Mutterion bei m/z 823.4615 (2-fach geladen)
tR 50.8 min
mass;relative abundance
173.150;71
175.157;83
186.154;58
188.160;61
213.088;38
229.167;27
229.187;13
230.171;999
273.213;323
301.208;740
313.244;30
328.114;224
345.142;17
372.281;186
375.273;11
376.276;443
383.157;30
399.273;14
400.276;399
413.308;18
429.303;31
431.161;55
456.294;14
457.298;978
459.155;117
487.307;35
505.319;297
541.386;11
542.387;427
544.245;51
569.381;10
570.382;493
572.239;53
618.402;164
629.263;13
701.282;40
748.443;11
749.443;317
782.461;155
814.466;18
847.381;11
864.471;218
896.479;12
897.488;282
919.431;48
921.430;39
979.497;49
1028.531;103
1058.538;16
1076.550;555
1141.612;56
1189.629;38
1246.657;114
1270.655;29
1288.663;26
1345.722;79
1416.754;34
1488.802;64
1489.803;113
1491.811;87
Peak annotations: 213.088 (internal PD); 230.171 (cleaved tag); 273.213 (a1); 301.208 (b1); 328.114 (internal PDD); 372.281 (a2); 376.276 (y1); 400.276 (b2); 429.303 (a3); 457.298 (b3); 459.155 (internal PDDM); 487.307 (y2-18); 505.319 (y2); 542.387 (a4); 570.382 (b4); 572.239 (internal PDDMI); 618.402 (y3); 701.282 (internal PDDMIE); 749.443 (y4); 782.461 (b6); 814.466 (parent-18^2+); 864.471 (y5); 897.488 (b7); 979.497 (y6); 1028.531 (b8); 1058.538 (y7-18); 1076.550 (y7); 1141.612 (b9); 1189.629 (y8); 1246.657 (y9); 1270.655 (b10); 1345.722 (y10)
Candidate: [+229.1629]-AVGLPDDMIEK[+229.1629] (confidence 0.99)
Mods: a TMT 6/10/11-plex tag on the N-terminus and a TMT 6/10/11-plex tag on K11; Explained intensity: 89%; Cleavages seen: 10 of 10; Source protein: Fatty acid binding protein 1-B.1 (fabp1b.1, Q4VBT1); Residues: 21-31

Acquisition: The specimen is from Danio rerio. The protein sample was treated with trypsin for digestion. Measurements were performed with Q Exactive as the instrument.